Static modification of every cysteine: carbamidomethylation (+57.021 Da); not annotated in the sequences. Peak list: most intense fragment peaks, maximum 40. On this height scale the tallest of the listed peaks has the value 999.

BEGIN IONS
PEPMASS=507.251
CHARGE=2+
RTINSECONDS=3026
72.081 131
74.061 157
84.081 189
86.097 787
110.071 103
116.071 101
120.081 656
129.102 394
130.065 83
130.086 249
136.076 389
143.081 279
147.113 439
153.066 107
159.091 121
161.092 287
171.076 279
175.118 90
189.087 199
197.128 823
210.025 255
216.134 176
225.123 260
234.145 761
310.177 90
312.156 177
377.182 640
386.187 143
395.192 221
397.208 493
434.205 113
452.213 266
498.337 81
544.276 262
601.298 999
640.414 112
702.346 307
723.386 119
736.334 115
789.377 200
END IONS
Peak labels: 147.113 (y1); 234.145 (y2); 544.276 (y4); 601.298 (y5); 702.346 (y6); 789.377 (y7); 395.192 (y7²⁺); 225.123 (b2); 312.156 (b3); 129.102 (y1-H2O); 130.086 (y1-NH3); 216.134 (y2-H2O); 386.187 (y7-H2O²⁺); 452.213 (b5-H2O); 197.128 (a2); 161.092 (int ST-CO); 171.076 (int ST-H2O); 189.087 (int ST); 74.061 (T immonium); 84.081 (K-NH3 immonium); 86.097 (L/I immonium); 120.081 (F immonium); 136.076 (Y immonium)
Peptide: (-17.03)-QLSTGYFSK
Probability: 98%
Other contenders: nothing close
Monoisotopic mass: 1012.4866 Da; Explained intensity: 74%; Backbone bonds with an ion: 6 of 8; Order not shown by the fragments: Q1-L2, Y6-F7

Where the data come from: The peptides result from digestion with trypsin. The instrument was Q Exactive HF.